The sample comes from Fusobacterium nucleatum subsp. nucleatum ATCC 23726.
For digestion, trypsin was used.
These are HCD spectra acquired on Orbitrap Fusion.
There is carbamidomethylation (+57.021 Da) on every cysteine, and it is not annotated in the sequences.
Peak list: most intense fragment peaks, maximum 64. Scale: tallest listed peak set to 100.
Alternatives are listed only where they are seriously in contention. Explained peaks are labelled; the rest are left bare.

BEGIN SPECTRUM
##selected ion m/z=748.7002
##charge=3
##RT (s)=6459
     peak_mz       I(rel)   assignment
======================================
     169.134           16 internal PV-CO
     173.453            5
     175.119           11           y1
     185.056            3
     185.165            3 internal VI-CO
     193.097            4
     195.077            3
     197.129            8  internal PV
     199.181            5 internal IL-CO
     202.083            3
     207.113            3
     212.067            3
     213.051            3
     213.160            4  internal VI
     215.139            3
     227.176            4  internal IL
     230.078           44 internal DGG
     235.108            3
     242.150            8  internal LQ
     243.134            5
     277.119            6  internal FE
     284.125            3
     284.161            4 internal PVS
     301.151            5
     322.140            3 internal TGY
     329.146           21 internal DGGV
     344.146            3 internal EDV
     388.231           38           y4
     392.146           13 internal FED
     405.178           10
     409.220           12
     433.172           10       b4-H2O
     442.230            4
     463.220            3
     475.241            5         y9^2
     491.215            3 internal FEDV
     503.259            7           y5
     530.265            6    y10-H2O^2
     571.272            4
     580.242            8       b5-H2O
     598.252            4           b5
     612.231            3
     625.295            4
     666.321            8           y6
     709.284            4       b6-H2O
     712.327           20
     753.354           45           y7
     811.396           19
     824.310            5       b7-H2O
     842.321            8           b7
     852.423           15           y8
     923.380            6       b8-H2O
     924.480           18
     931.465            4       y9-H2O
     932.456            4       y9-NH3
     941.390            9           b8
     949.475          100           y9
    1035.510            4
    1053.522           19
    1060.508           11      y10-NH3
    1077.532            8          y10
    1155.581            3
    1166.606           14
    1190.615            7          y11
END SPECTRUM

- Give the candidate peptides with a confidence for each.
  #1 ETGYFEDVILQPVSYDGGVR 0.99

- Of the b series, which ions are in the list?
  b5, b7 and b8.